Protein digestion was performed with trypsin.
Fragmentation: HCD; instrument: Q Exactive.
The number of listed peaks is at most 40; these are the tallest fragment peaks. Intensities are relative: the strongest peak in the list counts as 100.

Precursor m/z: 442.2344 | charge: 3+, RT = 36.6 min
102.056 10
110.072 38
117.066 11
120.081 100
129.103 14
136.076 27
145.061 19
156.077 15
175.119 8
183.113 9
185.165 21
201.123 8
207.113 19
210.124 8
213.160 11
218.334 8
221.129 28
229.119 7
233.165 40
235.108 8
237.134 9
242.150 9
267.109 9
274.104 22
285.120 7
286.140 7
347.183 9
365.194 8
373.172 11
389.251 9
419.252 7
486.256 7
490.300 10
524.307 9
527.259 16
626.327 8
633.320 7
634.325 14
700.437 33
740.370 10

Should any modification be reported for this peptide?
Yes, the peptide bears a diglycine remnant of ubiquitin on K9.

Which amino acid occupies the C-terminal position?
The residue is histidine (H).

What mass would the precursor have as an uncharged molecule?
1323.681 Da; that is (m/z − 1.00728) times 3.

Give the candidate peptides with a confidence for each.
SGEVLVNVK[GG]EH
Probability: 99%

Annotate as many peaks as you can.
156.077 (y1) | 285.120 (y2) | 527.259 (y3) | 626.327 (y4) | 740.370 (y5) | 145.061 (b2) | 274.104 (b3) | 373.172 (b4) | 486.256 (b5) | 267.109 (y2-H2O) | 117.066 (a2) | 286.140 (int GEV) | 102.056 (imm(E)) | 110.072 (imm(H))

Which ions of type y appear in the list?
y1, y2, y3, y4 and y5.

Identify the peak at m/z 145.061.
m/z 145.061 = b2; the first 2 residues (SG), charge 1+.